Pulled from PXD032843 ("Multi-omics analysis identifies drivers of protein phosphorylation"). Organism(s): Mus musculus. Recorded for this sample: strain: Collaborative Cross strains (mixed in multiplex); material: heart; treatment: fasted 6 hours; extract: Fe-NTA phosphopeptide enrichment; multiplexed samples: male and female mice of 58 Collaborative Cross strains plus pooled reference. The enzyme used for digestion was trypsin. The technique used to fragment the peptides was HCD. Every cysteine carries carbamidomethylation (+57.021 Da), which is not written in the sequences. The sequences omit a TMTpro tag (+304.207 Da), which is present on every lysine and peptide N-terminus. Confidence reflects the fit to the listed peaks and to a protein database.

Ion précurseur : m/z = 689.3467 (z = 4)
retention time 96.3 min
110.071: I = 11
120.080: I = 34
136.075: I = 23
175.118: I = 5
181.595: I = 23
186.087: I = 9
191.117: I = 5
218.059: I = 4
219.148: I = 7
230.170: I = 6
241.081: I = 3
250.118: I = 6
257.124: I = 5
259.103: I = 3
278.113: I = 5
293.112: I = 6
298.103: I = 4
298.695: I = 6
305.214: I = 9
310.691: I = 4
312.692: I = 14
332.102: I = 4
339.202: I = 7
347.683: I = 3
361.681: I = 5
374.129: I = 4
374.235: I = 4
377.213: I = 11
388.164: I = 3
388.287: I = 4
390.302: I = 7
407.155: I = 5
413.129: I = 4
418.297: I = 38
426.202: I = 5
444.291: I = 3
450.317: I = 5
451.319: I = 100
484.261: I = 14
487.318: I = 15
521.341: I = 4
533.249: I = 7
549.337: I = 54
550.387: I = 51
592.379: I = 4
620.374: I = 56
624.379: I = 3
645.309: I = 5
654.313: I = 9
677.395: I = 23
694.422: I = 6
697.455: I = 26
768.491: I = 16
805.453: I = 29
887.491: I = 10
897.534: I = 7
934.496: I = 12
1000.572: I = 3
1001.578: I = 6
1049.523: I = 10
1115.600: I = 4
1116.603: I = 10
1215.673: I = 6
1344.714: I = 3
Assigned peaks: y1 +K at 451.319 | y2 +V at 550.387 | y3 +F at 697.455 | y4 +A at 768.491 | y5 +E at 897.534 | b1 +L at 418.297 | b2 +M at 549.337 | b3 +A at 620.374 | b4 +G at 677.395 | b5 +Q at 805.453 | b6 +E at 934.496 | b7 +D at 1049.523 | a1 at 390.302 | a2 at 521.341 | a3 at 592.379 | internal GQ at 186.087 | internal GC at 218.059 | internal NY-CO at 250.118 | internal AGQ at 257.124 | internal SNG at 259.103 | internal NY at 278.113 | internal YE at 293.112 | internal NGC at 332.102 | internal DSNG at 374.129 | internal CIN at 388.164 | internal NYE at 407.155 | Imm-F at 120.080 | Imm-Y at 136.075 | tag ion at 305.214
Call: LMAGQEDSNGCINYEAFVK
Est. probability: 99%
Mods: only the fixed ones
Elemental formula: C107[13C]14H190N26[15N]4O38S2
Theoretical neutral mass: 2753.3650 Da
Precursor error: -2.6 ppm
Intensity explained: 70%
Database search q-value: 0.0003
Source protein: Myosin light chain 3 (Myl3, P09542)
Location: 181-199
Precursor neutral mass: 2753.358 Da
Residues the ladder does not order: S8-Y14